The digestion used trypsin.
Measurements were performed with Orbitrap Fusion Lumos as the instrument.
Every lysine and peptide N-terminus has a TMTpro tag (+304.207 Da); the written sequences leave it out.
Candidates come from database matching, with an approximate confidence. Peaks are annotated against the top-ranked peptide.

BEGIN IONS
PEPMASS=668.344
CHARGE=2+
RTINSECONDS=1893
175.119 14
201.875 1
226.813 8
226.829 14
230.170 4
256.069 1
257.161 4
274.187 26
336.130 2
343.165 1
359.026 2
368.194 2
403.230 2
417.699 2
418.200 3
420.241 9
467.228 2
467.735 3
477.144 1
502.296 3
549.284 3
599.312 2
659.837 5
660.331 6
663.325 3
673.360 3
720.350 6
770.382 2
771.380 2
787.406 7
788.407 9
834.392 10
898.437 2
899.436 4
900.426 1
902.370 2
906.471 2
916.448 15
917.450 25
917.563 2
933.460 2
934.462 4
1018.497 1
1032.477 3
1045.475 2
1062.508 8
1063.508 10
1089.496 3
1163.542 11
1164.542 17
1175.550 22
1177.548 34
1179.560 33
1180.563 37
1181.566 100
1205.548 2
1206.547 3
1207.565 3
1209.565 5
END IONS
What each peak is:
175.119 y1 +R
274.187 y2 +V
403.230 y3 +E
502.296 y4 +V
673.360 y6 +GN
787.406 y7 +N
916.448 y8 +E
420.241 b1 +D
549.284 b2 +E
663.325 b3 +N
720.350 b4 +G
834.392 b5 +N
933.460 b6 +V
1062.508 b7 +E
257.161 y2-NH3
599.312 y5-NH3
770.382 y7-NH3
898.437 y8-H2O
1045.475 b7-NH3
659.837 prec-NH3^2
Putative IDs: {"DENGNVEVR": "99%"}
Mods: only the fixed ones | Formula: C48[13C]7H91N15[15N]2O21 | Intensity explained: 24% | Bond coverage: 8 of 8 | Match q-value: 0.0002 | Precursor neutral mass: 1334.673 Da | Order not shown by the fragments: none